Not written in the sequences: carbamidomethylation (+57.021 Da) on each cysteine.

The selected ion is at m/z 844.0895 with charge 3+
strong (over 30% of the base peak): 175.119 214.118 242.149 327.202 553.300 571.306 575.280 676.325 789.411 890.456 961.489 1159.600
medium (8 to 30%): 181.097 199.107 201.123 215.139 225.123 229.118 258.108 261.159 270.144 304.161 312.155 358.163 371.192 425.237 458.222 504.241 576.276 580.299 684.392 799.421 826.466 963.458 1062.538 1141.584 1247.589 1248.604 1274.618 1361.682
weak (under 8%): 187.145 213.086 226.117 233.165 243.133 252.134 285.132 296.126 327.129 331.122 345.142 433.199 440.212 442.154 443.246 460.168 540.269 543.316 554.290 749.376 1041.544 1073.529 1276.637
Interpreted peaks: {"1159.600": "y11", "676.325": "y6", "890.456": "y8", "961.489": "y9", "242.149": "b2", "575.280": "y5", "175.119": "y1", "789.411": "y7", "571.306": "b5", "553.300": "b5-H2O", "371.192": "b3", "1062.538": "y10", "799.421": "b7", "1274.618": "y12", "304.161": "y2", "1141.584": "y11-H2O", "504.241": "y4", "201.123": "int. SL", "215.139": "int. TL", "229.118": "int. ID", "181.097": "int. PT-H2O", "358.163": "int. DLE", "684.392": "b6", "258.108": "int. QE", "270.144": "int. PTA", "199.107": "int. PT", "458.222": "b4", "225.123": "b2-NH3", "580.299": "y11^2", "327.129": "int. QES-H2O", "443.246": "int. ESLI", "243.133": "int. LE", "433.199": "y3", "252.134": "int. PTA-H2O", "187.145": "int. TL-CO", "1041.544": "b9", "331.122": "int. GSAD", "543.316": "a5", "345.142": "int. QES", "440.212": "b4-H2O", "213.086": "int. DP"}
Top candidate: IQESLIDLEGSADPTATLTAAEER
Match probability: 0.99
Also possible: none found
Mods: none
Elemental formula: C106H176N28O43
Monoisotopic mass: 2529.2446 Da
Precursor error: +0.8 ppm
Bond coverage: 19 of 23
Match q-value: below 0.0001
Protein match: Syndetin (Vps50, Q8CI71)
Protein positions: 679-702
Taxon: Mus musculus
Neutral mass: 2529.247 Da
Stretches of unproven order: I1-Q2, L8-E9, G10-A12

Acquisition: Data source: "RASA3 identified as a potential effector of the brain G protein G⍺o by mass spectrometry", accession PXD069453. Sample species: Mus musculus. Conditions of this sample: material: whole brain lysate immunoprecipitate; treatment: anti-Gαo IP, GTPγS; dose: 100 µM nucleotide; extract: gel plug in-gel tryptic digest. Protease for the digest: trypsin. Mass spectrometer used: Q Exactive Plus.